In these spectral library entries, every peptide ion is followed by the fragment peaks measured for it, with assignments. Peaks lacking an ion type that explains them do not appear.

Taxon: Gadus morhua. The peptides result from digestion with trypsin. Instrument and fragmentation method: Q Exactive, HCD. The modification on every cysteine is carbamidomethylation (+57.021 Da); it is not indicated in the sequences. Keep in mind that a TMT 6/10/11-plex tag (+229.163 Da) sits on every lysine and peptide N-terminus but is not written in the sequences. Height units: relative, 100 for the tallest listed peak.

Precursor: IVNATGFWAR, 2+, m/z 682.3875
120.081 24 Imm-F
158.092 8 y1-NH3
159.092 40 Imm-W
175.119 49 y1
229.129 6 y2-NH3
230.170 100 cleaved tag
315.259 28 a1
343.254 37 b1
415.208 6 y3-NH3
442.322 14 b2
556.365 9 b3
627.403 7 b4
636.325 5 y5
728.450 8 b5
737.372 6 y6
785.471 27 b6
808.410 7 y7
904.545 13 a7
922.452 14 y8
932.539 22 b7
1021.520 34 y9
Est. probability: 99%

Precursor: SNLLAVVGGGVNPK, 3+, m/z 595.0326
157.097 3 VG internal
214.119 5 VN internal
230.170 40 cleaved tag
237.168 8 y2 2+
271.140 6 GVN internal
317.202 3 b1
376.275 42 y1
431.245 9 b2
473.328 83 y2
516.334 8 a3
544.329 36 b3
569.361 3 y3-H2O
570.344 4 y3-NH3
587.371 25 y3
629.419 3 a4
657.413 41 b4
686.440 3 y4
700.455 5 a5
728.451 100 b5
743.462 4 y5
799.524 5 a6
800.483 6 y6
827.519 49 b6
857.504 19 y7
926.587 8 b7
956.573 4 y8
983.608 3 b8
1097.652 6 b10
Est. probability: 99%

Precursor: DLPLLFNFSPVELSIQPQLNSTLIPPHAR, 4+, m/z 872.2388
110.072 4 Imm-H
120.081 72 Imm-F
169.133 12 PV-CO internal
175.119 7 y1
197.128 13 PV internal
226.119 15 QP internal
230.170 12 cleaved tag
234.124 4 FN-CO internal
262.119 18 FN internal
289.164 5 y5 2+
326.171 22 PVE internal
339.202 6 IQP internal
345.197 12 b1
413.203 6 SPVE internal
430.286 6 a2
439.255 9 PVEL internal
453.245 6 PQLN internal
458.281 30 b2
480.267 9 y4
526.287 10 PVELS internal
555.334 12 b3
560.293 12 y5-NH3
577.320 100 y5
640.424 9 a4
668.418 74 b4
690.405 12 y6
753.507 11 a5
781.502 86 b5
803.489 9 y7
904.537 7 y8
928.570 20 b6
991.568 8 y9
1042.613 20 b7
1105.611 13 y10
1189.682 5 b8
1218.693 7 y11
1276.716 6 b9
1443.805 44 y13
1554.844 5 y14-NH3
1571.864 9 y14
Est. probability: 99%

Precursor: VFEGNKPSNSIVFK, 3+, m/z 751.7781
120.081 15 Imm-F
230.170 100 cleaved tag
301.243 16 a1
329.238 25 b1
376.275 33 y1
476.306 8 b2
523.344 31 y2
567.339 19 b6 2+
577.354 4 a3
605.349 14 b3
622.412 24 y3
716.402 8 b9 2+
716.905 8 b9 2+ isotope
735.497 8 y4
745.774 4 precursor-H2O 3+
746.106 11 precursor-NH3 3+
759.919 16 b10 2+
776.413 6 b5
816.460 9 b11 2+
816.961 10 b11 2+ isotope
822.529 9 y5
824.993 10 y11 2+
865.995 11 b12 2+
939.530 5 b13 2+
963.047 12 y13 2+
1120.655 25 y8
Est. probability: 99%

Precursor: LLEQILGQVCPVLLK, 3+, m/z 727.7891
133.043 10 Imm-C(cam)
169.133 16 PV-CO internal
171.113 6 LG internal
186.087 14 GQ internal
197.129 15 PV internal
230.170 34 cleaved tag
285.156 5 GQV internal
299.171 9 LGQ internal
310.212 7 PVL internal
343.254 9 b1
357.159 17 VCP internal
376.275 72 y1
399.785 6 y5 2+
456.338 14 b2
489.360 55 y2
585.381 25 b3
602.444 55 y3
685.445 8 a4
701.512 14 y4
713.440 100 b4
798.529 8 a5
798.565 86 y5
826.524 96 b5
939.608 30 b6
958.596 27 y6
996.629 20 b7
1057.664 6 y7
1096.692 5 a8
1124.687 27 b8
1223.756 9 b9
Est. probability: 99%